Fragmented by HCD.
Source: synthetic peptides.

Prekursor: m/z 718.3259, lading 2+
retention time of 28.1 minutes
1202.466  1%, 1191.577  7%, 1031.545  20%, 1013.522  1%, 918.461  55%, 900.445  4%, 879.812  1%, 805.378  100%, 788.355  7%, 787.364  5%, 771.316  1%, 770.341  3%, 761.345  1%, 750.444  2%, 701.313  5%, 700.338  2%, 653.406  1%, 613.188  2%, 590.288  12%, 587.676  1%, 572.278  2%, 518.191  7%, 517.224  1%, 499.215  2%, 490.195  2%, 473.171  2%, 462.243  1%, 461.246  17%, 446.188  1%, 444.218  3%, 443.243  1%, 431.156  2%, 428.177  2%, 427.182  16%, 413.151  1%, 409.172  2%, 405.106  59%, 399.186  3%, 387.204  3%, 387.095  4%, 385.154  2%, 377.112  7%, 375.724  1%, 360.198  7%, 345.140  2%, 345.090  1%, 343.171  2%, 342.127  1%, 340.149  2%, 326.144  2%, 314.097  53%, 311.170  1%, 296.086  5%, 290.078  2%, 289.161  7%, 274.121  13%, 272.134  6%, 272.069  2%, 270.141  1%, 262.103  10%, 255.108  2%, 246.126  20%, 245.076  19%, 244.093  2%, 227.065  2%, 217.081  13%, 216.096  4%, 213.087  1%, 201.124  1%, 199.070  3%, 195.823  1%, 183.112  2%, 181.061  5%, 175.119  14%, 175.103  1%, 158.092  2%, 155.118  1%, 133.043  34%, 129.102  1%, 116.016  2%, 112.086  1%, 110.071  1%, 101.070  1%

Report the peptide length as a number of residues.
A total of 12 residues.

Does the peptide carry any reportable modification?
The answer is yes: carbamidomethylation on C3.

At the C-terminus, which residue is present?
It is arginine (R).

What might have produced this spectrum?
1. DEC[+57.0215]LISQETANR, 0.99

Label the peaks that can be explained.
805.38: y7, 405.11: b3, 918.46: y8, 133.04: Imm-C(cam), 246.13: int. C[+57.0215]L-CO, 1031.55: y9, 245.08: b2, 461.25: y4, 175.12: y1, 274.12: int. C[+57.0215]L, 217.08: a2, 590.29: y5, 518.19: b4, 377.11: a3, 788.36: y7-NH3, 360.20: y3, 289.16: y2, 1191.58: y10, 272.13: y2-NH3, 701.31: y6-NH3, 787.36: y7-H2O, 387.10: b3-H2O, 216.10: int. SQ, 900.45: y8-H2O, 444.22: y4-NH3, 387.20: int. C[+57.0215]LI, 700.34: y6-H2O, 343.17: y3-NH3, 345.14: int. SQE, 158.09: y1-NH3, 572.28: y5-H2O, 272.07: int. EC[+57.0215]-H2O, 490.20: a4, 227.07: b2-H2O, 290.08: int. EC[+57.0215], 183.11: int. IS-H2O, 446.19: int. SQET, 112.09: Imm-R-NH3, 101.07: Imm-Q, 201.12: int. IS

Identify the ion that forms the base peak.
The peak at m/z 805.378 comes from y7, that is, the last 7 residues (SQETANR), charge 1+.

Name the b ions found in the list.
b2, b3 and b4.